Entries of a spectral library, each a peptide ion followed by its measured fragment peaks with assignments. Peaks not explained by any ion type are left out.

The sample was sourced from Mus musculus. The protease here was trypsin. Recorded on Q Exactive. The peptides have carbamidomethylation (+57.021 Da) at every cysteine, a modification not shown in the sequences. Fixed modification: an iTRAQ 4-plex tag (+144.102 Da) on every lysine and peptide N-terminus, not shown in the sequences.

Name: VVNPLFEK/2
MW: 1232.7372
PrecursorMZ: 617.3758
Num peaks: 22
102.055 42 immonium E
120.081 101 immonium F
145.108 999 whole tag
216.182 506 a1
244.177 877 b1
291.215 785 y1
325.187 81 internal NPL
343.245 83 b2
358.213 36 internal PLF
402.247 106 y2-H2O
420.257 164 y2
429.294 39 a3
457.289 194 b3
487.256 32 internal PLFE
554.342 30 b4
567.326 286 y3
680.413 72 y4
759.451 32 y5-H2O
777.464 435 y5
874.478 29 y6-NH3
891.505 116 y6
990.575 100 y7
Confidence: 0.99

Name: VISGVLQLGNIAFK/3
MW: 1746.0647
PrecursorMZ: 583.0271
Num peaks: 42
101.071 79 immonium Q
120.081 53 immonium F
145.109 73 whole tag
171.113 18 internal LG
172.072 50 internal GN
185.129 13 internal IA
200.139 50 internal NI-CO
214.155 24 internal LQ-CO
216.182 19 a1
228.134 24 internal NI
242.150 127 internal LQ
244.177 71 b1
285.156 109 internal LGN
291.215 387 y1
299.171 24 internal QLG
356.192 23 internal GNIA
357.262 81 b2
398.239 14 internal GVLQ
426.283 28 b3-H2O
438.283 477 y2
444.294 56 b3
483.305 125 b4-H2O
491.311 18 y3-H2O
501.316 479 b4
509.320 630 y3
572.390 157 a5
600.384 999 b5
622.405 105 y4
685.475 17 a6
713.469 307 b6
719.422 19 y5-NH3
736.450 74 y5
776.444 75 y6-NH3
793.470 218 y6
813.534 14 a7
841.527 216 b7
889.528 34 y7-NH3
906.555 80 y7
954.610 19 b8
1011.633 17 b9
1017.588 15 y8-NH3
1125.678 19 b10
Confidence: 0.99

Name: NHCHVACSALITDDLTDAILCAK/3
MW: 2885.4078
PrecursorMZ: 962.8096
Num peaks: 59
110.071 127 immonium H
133.043 83 immonium C(cam)
145.108 309 whole tag
157.133 63 internal AL-CO
185.128 59 internal AL
199.180 102 internal LI-CO
215.139 90 internal IT
217.082 184 internal TD
227.175 64 internal LI
232.074 81 internal AC
259.152 115 b1
272.160 68 internal SAL
274.121 57 internal LC
288.119 184 internal TDA
291.215 999 y1
298.097 92 internal HC
300.155 68 internal DAI
301.096 168 internal ACS-H2O
312.155 60 internal ITD-H2O
314.098 55 internal TDD-H2O
319.106 153 internal ACS
330.166 100 internal ITD
332.108 288 internal TDD
345.224 62 y2-NH3
347.154 940 b4 2+
362.252 776 y2
396.211 198 b2
396.688 830 b5 2+
401.204 108 internal LTDA
413.238 59 internal DAIL
423.694 61 b6-NH3 2+
432.207 940 b6 2+
445.194 171 internal ITDD
505.257 72 y3-NH3
512.222 425 b7 2+
522.283 919 y3
528.248 102 a3
546.733 980 b8-H2O 2+
555.738 290 b8 2+
556.241 460 b3
582.251 839 b9-H2O 2+
591.257 468 b9 2+
635.367 932 y4
647.799 216 b10 2+
665.306 218 a4
676.271 82 b4-NH3
693.301 713 b4
748.451 258 y5
764.373 181 a5
792.369 429 b5
819.487 271 y6
863.407 277 b6
934.515 196 y7
1035.563 185 y8
1092.456 94 b8-H2O
1148.643 79 y9
1163.495 99 b9-H2O
1181.504 99 b9
1294.582 105 b10
Confidence: 0.99

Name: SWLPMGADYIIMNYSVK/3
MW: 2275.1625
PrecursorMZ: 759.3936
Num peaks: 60
101.071 24 internal GA-CO
104.053 43 immonium M
129.066 28 internal GA
136.076 825 immonium Y
145.109 86 whole tag
159.092 27 immonium W
199.181 25 internal II-CO
201.106 26 internal PM-CO
217.137 71 internal IM-CO
227.175 18 internal II
229.100 29 internal PM
232.141 73 b1
233.092 16 internal YS-H2O
244.093 91 internal GAD
245.131 27 internal IM
246.091 102 internal MN
250.119 60 internal NY-CO
251.102 86 internal YS
278.113 49 internal NY
279.097 19 internal DY
286.122 41 internal PMG
291.215 660 y1
347.135 64 internal NYS-H2O
357.159 39 internal PMGA
359.174 31 internal IMN
365.145 18 internal NYS
375.134 31 internal MGAD
390.226 30 a2
390.283 309 y2
392.182 16 internal DYI
400.210 33 b2-H2O
407.155 17 internal GADY
409.154 27 internal MNY
418.221 303 b2
459.310 26 y3-H2O
472.186 329 internal PMGAD
477.315 437 y3
503.310 237 a3
513.290 41 b3-H2O
531.305 999 b3
622.368 33 y4-H2O
628.355 53 b4
635.251 85 internal PMGADY
640.379 236 y4
737.396 74 y5-NH3
754.422 270 y5
816.421 113 b6
867.450 23 y6-H2O
868.437 73 y6-NH3
885.463 291 y6
887.460 108 b7
981.521 55 y7-NH3
998.547 192 y7
1002.484 643 b8
1111.637 35 y8
1137.552 62 a9
1165.547 237 b9
1250.640 17 a10
1274.697 32 y9
1278.631 67 b10
Confidence: 0.99